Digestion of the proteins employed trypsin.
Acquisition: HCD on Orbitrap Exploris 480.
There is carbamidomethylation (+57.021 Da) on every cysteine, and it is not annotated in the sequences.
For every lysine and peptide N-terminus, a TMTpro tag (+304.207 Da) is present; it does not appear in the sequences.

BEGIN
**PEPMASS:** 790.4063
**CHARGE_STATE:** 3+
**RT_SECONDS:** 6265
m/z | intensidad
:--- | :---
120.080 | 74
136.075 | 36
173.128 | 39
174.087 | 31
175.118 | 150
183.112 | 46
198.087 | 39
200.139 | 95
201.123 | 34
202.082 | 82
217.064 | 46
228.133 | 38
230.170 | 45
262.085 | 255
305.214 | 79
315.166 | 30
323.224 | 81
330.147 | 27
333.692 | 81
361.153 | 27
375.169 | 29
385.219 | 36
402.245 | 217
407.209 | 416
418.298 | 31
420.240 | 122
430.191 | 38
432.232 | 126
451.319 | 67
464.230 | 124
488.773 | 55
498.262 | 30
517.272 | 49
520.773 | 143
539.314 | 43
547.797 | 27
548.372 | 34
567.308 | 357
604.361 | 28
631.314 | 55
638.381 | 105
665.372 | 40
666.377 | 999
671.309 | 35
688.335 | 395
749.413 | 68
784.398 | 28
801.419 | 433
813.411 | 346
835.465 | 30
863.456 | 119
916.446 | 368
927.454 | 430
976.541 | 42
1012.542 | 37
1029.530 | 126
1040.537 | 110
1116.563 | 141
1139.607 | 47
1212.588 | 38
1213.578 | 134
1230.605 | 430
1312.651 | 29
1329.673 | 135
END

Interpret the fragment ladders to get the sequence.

At charge 3+, a precursor m/z of 790.4063 gives a neutral mass of 2368.197 Da.

y series, reading in from the C-terminus, initial value water plus a proton (19.018):
y1 175.118: +156.100 = R
y3 402.245: +227.127 = a gap consistent with A + R, or L/I + N, or Q + V
y4 517.272: +115.027 = D
y5 631.314: +114.042 = N
y6 688.335: +57.021 = G
y7 801.419: +113.084 = L/I
y8 916.446: +115.027 = D
y9 1029.530: +113.084 = L/I
y10 1116.563: +87.033 = S
y11 1230.605: +114.042 = N
y12 1329.673: +99.068 = V
MH+ - last y ion: 1039.53 = an unassigned stretch

b ladder, read from the N-terminal end, beginning with a proton (1.007):
b1 420.240: +419.233 = D with the terminal +304.21
b2 567.308: +147.068 = F
b3 666.377: +99.069 = V
b4 813.411: +147.034 = M(+15.99)
b5 927.454: +114.043 = N
b6 1040.537: +113.083 = L/I
b7 1139.607: +99.070 = V

What the steps support is DFVM[Oxidation]NLVNSLDLGND<227.127>R; they leave the rest open. L = Leu or Ile.

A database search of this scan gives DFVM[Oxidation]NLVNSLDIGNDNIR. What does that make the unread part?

NI weighs 227.127, for the gap of 227.127.
Peptide mass: 2368.202 Da (calculated).

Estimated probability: 0.99
Fragment matches:
m/z 120.08: imm. F
m/z 173.13: internal-SL-CO
m/z 174.09: internal-NS-CO
m/z 175.12: y(1)
m/z 183.11: internal-SL-H2O
m/z 200.14: internal-NL-CO
m/z 201.12: internal-SL
m/z 202.08: internal-NS
m/z 228.13: internal-NL
m/z 262.09: internal-M[Oxidation]N
m/z 305.21: cleaved tag
m/z 315.17: internal-NSL
m/z 361.15: internal-VM[Oxidation]N
m/z 375.17: internal-M[Oxidation]NL
m/z 385.22: y(3)-NH3
m/z 402.25: y(3)
m/z 420.24: b(1)
m/z 430.19: internal-NSLD
m/z 517.27: y(4)
m/z 539.31: a(2)
m/z 567.31: b(2)
m/z 631.31: y(5)
m/z 638.38: a(3)
m/z 666.38: b(3)
m/z 671.31: y(6)-NH3
m/z 688.34: y(6)
m/z 749.41: b(4)-CH4SO
m/z 784.40: precursor-H2O+++
m/z 801.42: y(7)
m/z 813.41: b(4)
m/z 863.46: b(5)-CH4SO
m/z 916.45: y(8)
m/z 927.45: b(5)
m/z 976.54: b(6)-CH4SO
m/z 1012.54: a(6)
m/z 1029.53: y(9)
m/z 1040.54: b(6)
m/z 1116.56: y(10)
m/z 1139.61: b(7)
m/z 1212.59: y(11)-H2O
m/z 1213.58: y(11)-NH3
m/z 1230.61: y(11)
m/z 1312.65: y(12)-NH3
m/z 1329.67: y(12)